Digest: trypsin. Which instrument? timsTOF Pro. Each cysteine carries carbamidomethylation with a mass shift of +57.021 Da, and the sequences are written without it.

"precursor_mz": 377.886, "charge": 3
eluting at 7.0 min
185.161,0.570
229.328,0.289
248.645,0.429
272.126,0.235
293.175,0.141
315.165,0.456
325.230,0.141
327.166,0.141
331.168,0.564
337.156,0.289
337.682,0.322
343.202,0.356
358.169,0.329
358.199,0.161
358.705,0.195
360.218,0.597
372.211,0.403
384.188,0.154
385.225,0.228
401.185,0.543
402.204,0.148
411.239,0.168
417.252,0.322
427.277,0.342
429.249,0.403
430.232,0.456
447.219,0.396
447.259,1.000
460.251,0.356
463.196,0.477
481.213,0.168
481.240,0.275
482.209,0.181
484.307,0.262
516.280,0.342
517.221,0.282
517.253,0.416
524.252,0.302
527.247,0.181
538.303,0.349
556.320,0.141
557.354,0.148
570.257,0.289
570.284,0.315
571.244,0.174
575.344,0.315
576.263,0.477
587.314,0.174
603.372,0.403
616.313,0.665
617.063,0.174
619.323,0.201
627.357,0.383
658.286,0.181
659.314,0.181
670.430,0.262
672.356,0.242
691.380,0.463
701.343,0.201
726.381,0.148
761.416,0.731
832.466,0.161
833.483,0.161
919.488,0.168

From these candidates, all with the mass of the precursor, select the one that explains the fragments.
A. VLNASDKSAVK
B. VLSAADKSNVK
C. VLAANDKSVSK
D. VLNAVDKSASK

Answer B: VLSAADKSNVK. The b and y ions that match come to 2 for A, 8 for B, 2 for C and 2 for D.

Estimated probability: 99%
Assigned peaks:
360.22  y3
447.26  y4
575.34  y5
761.42  y7
832.47  y8
919.49  y9
460.25  y9(2+)
343.20  b7(2+)
429.25  y4-H2O
430.23  y4-NH3
557.35  y5-H2O
672.36  y6-H2O
372.21  p-NH3(3+)